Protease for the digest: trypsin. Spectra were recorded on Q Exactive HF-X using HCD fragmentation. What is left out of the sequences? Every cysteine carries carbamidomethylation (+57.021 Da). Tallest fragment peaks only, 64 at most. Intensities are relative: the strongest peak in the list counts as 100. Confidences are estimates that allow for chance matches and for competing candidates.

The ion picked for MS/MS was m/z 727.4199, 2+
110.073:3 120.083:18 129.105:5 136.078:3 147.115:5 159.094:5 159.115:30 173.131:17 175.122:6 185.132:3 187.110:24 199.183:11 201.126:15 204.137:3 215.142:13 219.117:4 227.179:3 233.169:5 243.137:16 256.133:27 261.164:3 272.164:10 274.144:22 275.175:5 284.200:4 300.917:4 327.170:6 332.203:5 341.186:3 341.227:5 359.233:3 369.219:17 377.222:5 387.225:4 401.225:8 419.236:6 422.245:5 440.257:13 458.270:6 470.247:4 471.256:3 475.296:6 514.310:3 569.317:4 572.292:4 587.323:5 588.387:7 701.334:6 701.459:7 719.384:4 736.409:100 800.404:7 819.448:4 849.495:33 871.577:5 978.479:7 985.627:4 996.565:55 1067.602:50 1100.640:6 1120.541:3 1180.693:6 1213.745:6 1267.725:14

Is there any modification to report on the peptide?
Modifications to report: none.

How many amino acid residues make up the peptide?
13 amino acid residues.

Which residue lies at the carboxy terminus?
Arginine (R)

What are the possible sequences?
{"SVSIAFLPYVTTR": "near certain, 99%"}

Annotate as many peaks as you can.
* 120.083 = imm(F)
* 136.078 = imm(Y)
* 159.115 = a2
* 173.131 = internal-SI-CO
* 175.122 = y1
* 185.132 = internal-IA
* 187.110 = b2
* 201.126 = internal-SI
* 219.117 = internal-AF
* 233.169 = internal-FL-CO
* 256.133 = b3-H2O
* 261.164 = internal-FL
* 272.164 = internal-SIA
* 274.144 = b3
* 332.203 = internal-IAF
* 359.233 = a4
* 369.219 = b4-H2O
* 377.222 = y3
* 387.225 = b4
* 419.236 = internal-SIAF
* 440.257 = b5-H2O
* 458.270 = b5
* 587.323 = b6-H2O
* 719.384 = y6-NH3
* 736.409 = y6
* 849.495 = y7
* 996.565 = y8
* 1067.602 = y9
* 1180.693 = y10
* 1267.725 = y11

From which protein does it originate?
Cell-shape determining protein MreD (mreD, A0A1D2LTC7, Brochothrix thermosphacta), residues 131 to 143.

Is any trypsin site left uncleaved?
None were missed.

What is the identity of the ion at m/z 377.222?
Ion y3 is the peak at m/z 377.222: the last 3 residues (TTR), charge 1+.

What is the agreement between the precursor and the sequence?
m/z (calc) = 727.4061; error = +19.0 ppm.